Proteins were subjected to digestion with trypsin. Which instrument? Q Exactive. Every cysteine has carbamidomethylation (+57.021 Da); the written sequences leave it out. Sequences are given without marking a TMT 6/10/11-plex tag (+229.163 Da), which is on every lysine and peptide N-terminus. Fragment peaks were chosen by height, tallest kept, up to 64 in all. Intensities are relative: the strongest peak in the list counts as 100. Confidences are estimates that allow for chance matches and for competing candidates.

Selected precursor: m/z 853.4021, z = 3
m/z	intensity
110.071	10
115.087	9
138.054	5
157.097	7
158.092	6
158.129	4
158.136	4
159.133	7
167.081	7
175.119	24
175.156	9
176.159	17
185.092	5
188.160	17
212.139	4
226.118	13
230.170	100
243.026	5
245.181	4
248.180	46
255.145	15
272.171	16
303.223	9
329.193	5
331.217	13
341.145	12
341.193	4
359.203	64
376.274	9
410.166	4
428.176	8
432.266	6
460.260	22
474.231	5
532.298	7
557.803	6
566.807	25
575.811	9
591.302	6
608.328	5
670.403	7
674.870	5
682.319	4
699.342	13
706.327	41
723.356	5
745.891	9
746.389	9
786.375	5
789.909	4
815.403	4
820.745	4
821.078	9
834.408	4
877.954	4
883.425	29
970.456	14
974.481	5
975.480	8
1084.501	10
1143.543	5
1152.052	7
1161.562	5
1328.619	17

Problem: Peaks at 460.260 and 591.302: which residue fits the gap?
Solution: Measured gap 131.042 versus residue mass 131.040: a match to methionine (M).

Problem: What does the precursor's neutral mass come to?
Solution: 2557.184 Da, obtained as 3 × (m/z − 1.00728).

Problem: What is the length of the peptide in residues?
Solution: Its length is 18 residues.

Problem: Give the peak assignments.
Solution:
cleaved tag: 230.170
y(3): 359.203
b(4): 706.327
y(8): 883.425
b(6)-H3PO4^2+: 566.807
y(1): 175.119
b(2): 460.260
y(12): 1328.619
y(2): 272.171
y(2)-NH3: 255.145
y(9): 970.456
b(1): 331.217
y(6): 699.342
int(PQ): 226.118
int(PQD): 341.145
y(10): 1084.501
b(9)-H3PO4^2+ iso1: 746.389
b(9)-H3PO4^2+: 745.891
p-H3PO4^3+ iso1: 821.078
a(1): 303.223
int(SPQD): 428.176
b(5)^2+: 532.298
int(SP-H2O): 167.081
int(SP-CO): 157.097
b(3): 591.302
a(2): 432.266
y(1)-NH3: 158.092
y(7): 786.375
y(4): 474.231
int(SP): 185.092
y(3)-H2O: 341.193
y(6)-NH3: 682.319
p-H3PO4^3+: 820.745
y(14)-H3PO4^2+: 877.954

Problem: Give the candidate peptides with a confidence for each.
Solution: TEMDKS[+79.9663]PFNSPSPQDSPR - high

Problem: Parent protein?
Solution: Nuclear factor 1 C-type (NFIC, P08651), residues 328 to 345.

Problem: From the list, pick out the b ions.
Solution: b1, b2, b3, b4 and b5.

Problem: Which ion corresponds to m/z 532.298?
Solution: The ion at m/z 532.298 is b(5)^2+, corresponding to the first 5 residues (TEMDK), charge 2+.